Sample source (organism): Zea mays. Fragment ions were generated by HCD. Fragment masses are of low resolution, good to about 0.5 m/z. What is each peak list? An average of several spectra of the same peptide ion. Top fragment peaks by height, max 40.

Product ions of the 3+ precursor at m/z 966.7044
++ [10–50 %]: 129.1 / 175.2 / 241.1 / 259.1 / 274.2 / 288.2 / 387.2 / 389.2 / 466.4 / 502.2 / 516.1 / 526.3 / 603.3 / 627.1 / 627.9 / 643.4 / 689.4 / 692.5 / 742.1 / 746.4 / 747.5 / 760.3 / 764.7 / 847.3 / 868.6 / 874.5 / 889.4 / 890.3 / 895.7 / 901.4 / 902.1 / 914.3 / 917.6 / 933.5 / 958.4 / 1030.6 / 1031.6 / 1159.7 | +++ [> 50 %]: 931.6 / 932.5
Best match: RSEEEEES[+79.9663]S[+79.9663]EEQ[+0.9840]EEVGQGYHTIR (confidence 0.90); or RSEEEEES[+79.9663]S[+79.9663]EEQEEVGQ[+0.9840]GYHTIR (confidence 0.05)
Positional isomers that this scan does not fully resolve.
Explained intensity: 60%
Protein: Globulin-1 S allele (GLB1, P15590)
Location: 400-422
Order not shown by the fragments: R1-E4, S8-E13
Peak identities for the first candidate: 175.2 is y1; 288.2 is y2; 389.2 is y3; 526.3 is y4; 689.4 is y5; 746.4 is y6; 874.5 is y7; 931.6 is y8; 466.4 is y8²⁺; 1030.6 is y9; 1159.7 is y10; 502.2 is b4; 760.3 is b6; 889.4 is b7; 958.4 is b8-H3PO4; 692.5 is b11-H3PO4²⁺; 129.1 is a1; 603.3 is a5 or b9-H2O²⁺; 747.5 is y6 M+1; 932.5 is y8 M+1; 1031.6 is y9 M+1